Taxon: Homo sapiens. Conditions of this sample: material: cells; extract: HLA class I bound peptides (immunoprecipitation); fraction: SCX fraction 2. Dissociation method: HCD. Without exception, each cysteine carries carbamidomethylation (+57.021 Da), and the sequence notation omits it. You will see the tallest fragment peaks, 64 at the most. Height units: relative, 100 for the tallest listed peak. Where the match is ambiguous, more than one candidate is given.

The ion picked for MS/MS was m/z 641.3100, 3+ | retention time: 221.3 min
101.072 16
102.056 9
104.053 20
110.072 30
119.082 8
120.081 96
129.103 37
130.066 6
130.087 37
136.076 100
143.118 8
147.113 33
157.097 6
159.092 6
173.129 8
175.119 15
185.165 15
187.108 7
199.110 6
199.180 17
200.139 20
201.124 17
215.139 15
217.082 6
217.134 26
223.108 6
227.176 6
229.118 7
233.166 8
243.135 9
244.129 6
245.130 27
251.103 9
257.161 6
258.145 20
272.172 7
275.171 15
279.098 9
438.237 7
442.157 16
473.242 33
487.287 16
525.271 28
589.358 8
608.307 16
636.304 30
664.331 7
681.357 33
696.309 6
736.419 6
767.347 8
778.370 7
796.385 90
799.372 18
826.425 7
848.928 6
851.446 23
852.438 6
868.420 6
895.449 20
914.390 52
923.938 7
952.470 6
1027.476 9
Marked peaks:
147.113 y1 +K
275.171 y2 +Q
438.237 y3 +Y
525.271 y4 +S
681.357 y6 +GV
796.385 y7 +D
895.449 y8 +V
245.130 b2 +PF
473.242 b4 +LD
636.304 b5 +Y
799.372 b6 +Y
914.390 b7 +D
1027.476 b8 +L
129.103 y1-18
130.087 y1-17
257.161 y2-18
258.145 y2-17
664.331 y6-17
778.370 y7-18
217.134 a2
608.307 a5
157.097 GV internal
187.108 VS internal
201.124 LD-28 internal
223.108 SY-28 internal
229.118 LD internal
244.129 GVS internal
251.103 SY internal
279.098 DY internal
101.072 Imm-Q
120.081 Imm-F
136.076 Imm-Y
Peptide call: PFLDYYDLVDGVSYQK (0.99)
Chemical formula: C91H128N18O28 | Theoretical neutral mass: 1920.9145 Da | Explained intensity: 71% | Cleavages seen: 12 of 15 | Protein match: Torsin-1A (TOR1A, O14656) | Organism: Homo sapiens